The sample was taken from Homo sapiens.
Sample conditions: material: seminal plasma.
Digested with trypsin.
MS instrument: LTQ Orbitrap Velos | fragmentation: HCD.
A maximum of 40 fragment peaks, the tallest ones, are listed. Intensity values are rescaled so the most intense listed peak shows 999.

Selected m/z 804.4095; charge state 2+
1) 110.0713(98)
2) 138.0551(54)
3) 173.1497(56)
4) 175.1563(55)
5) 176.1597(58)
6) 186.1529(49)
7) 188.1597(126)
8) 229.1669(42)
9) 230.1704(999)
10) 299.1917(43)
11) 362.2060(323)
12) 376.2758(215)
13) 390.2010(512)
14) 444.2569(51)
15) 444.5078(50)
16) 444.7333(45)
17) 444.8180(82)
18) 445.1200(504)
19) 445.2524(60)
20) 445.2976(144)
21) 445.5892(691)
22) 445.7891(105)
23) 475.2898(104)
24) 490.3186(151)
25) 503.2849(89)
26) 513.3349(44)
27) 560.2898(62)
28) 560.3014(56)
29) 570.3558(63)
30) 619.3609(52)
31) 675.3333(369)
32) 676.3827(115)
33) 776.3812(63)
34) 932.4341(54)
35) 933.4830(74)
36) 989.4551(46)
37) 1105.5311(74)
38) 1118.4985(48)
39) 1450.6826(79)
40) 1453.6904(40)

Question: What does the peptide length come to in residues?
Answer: It contains 10 residues.

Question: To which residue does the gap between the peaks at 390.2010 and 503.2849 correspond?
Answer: The match is leucine or isoleucine (L/I): gap 113.0839, residue mass 113.0841.

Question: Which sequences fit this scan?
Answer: [+229.1629]-C[+57.0215]IGDEQGENK[+229.1629]
Confidence: secure

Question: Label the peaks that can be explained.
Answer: 376.2758 is y1; 490.3186 is y2; 619.3609 is y3; 676.3827 is y4; 933.4830 is y6; 1105.5311 is y8; 390.2010 is b1; 503.2849 is b2; 560.3014 is b3; 675.3333 is b4; 932.4341 is b6; 989.4551 is b7; 1118.4985 is b8; 362.2060 is a1; 475.2898 is a2; 230.1704 is tag ion

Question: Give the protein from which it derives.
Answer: Lactotransferrin (LTF, P02788), residues 526 to 535.

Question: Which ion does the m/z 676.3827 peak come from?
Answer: You are looking at y4 at m/z 676.3827, which corresponds to the last 4 residues (GENK), charge 1+.

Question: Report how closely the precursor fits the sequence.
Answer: That is an error of +1.1 ppm, since the calculated m/z is 804.4086.